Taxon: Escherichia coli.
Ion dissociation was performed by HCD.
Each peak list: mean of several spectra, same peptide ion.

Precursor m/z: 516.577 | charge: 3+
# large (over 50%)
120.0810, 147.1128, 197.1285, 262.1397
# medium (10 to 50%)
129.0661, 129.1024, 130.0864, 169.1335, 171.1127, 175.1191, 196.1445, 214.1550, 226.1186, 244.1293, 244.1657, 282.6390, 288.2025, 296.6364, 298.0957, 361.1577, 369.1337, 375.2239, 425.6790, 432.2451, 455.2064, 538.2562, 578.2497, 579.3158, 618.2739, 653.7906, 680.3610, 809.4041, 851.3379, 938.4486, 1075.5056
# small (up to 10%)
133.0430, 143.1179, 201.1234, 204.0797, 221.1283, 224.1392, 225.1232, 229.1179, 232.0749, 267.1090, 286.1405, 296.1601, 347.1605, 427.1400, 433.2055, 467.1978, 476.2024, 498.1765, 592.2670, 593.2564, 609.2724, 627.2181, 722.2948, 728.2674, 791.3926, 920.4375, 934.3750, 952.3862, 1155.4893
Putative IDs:
1) QIAC(+57.02)HEETFGLDK | 0.99
Modifications: carbamidomethylation on C4; Chemical formula: C66H102N18O23S; Explained intensity: 71%; Taxon: Escherichia coli; Residues the ladder does not order: Q1-I2
Fragment ions:
147.1128: y1
262.1397: y2
375.2239: y3
432.2451: y4
579.3158: y5
680.3610: y6
809.4041: y7
938.4486: y8
1075.5056: y9
538.2562: y9^2
618.2739: y10^2
653.7906: y11^2
129.1024: y1-18
130.0864: y1-17
244.1293: y2-18
791.3926: y7-18
920.4375: y8-18
609.2724: y10-18^2
224.1392: b2-18
225.1232: b2-17
296.1601: b3-17
455.2064: b4-18
592.2670: b5-18
296.6364: b5-18^2
722.2948: b6-17
361.1577: b6-18^2
851.3379: b7-17
425.6790: b7-18^2
952.3862: b8-17
476.2024: b8-18^2
1155.4893: b10-18
578.2497: b10-18^2
214.1550: a2
143.1179: internal GL-28
171.1127: internal GL
201.1234: internal LD-28
204.0797: internal AC(+57.02)-28
229.1179: internal LD
232.0749: internal AC(+57.02)
267.1090: internal HE
286.1405: internal GLD
298.0957: internal C(+57.02)H
369.1337: internal AC(+57.02)H
427.1400: internal C(+57.02)HE
433.2055: internal FGLD
498.1765: internal AC(+57.02)HE
120.0810: immonium F
133.0430: immonium C(cam)